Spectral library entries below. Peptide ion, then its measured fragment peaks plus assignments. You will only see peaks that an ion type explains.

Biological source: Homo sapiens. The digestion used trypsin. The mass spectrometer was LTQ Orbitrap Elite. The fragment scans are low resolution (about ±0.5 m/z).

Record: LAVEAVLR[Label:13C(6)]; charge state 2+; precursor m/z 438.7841
ion 157.1: 12 a2
ion 181.1: 7 y1
ion 185.1: 28 b2
ion 284.2: 13 b3
ion 294.2: 8 y2
ion 346.7: 51 y6 2+
ion 393.4: 14 y3
ion 413.3: 14 b4
ion 429.7: 33 prec-H2O 2+
ion 464.4: 27 y4
ion 484.4: 8 b5
ion 583.4: 6 b6
ion 593.5: 57 y5
ion 594.4: 3 y5 M+1
ion 692.6: 100 y6
ion 693.5: 6 y6 M+1
ion 696.5: 6 b7
ion 763.6: 12 y7
Estimated confidence: secure, 99%

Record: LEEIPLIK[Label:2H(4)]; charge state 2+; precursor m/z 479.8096
ion 215.1: 24 a2
ion 243.1: 35 b2
ion 264.2: 3 y2
ion 294.2: 2 y5 2+
ion 372.1: 11 b3
ion 457.3: 20 a4 or y4-NH3
ion 467.3: 9 b4-H2O
ion 470.4: 62 prec-H2O 2+
ion 587.6: 16 y5
ion 716.5: 100 y6
ion 717.5: 8 y6 M+1
ion 808.5: 4 b7
ion 845.5: 9 y7
Estimated confidence: probable, 95%

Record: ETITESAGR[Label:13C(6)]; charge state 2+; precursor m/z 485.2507
ion 181.1: 1 y1
ion 231.1: 3 b2
ion 238.0: 8 y2
ion 309.3: 6 y3
ion 326.1: 3 b3-H2O
ion 370.1: 4 y7 2+
ion 396.2: 33 y4
ion 427.2: 10 b4-H2O
ion 476.4: 100 prec-H2O 2+
ion 525.2: 14 y5
ion 526.3: 4 y5 M+1
ion 556.2: 7 b5-H2O
ion 557.4: 3 b5-H2O M+1
ion 626.3: 17 y6
ion 627.3: 6 y6 M+1
ion 643.3: 3 b6-H2O
ion 714.3: 2 b7-H2O
ion 721.4: 3 y7-H2O
ion 739.4: 4 y7
ion 740.4: 2 y7 M+1
Estimated confidence: secure, 99%

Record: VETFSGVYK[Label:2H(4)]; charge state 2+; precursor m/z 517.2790
ion 201.0: 7 a2
ion 229.0: 13 b2
ion 394.3: 3 y7-H2O 2+
ion 508.3: 100 prec-H2O 2+
ion 557.3: 3 y5
ion 704.4: 7 y6
ion 805.4: 47 y7
ion 806.5: 6 y7 M+1
ion 934.5: 2 y8
Estimated confidence: secure, 99%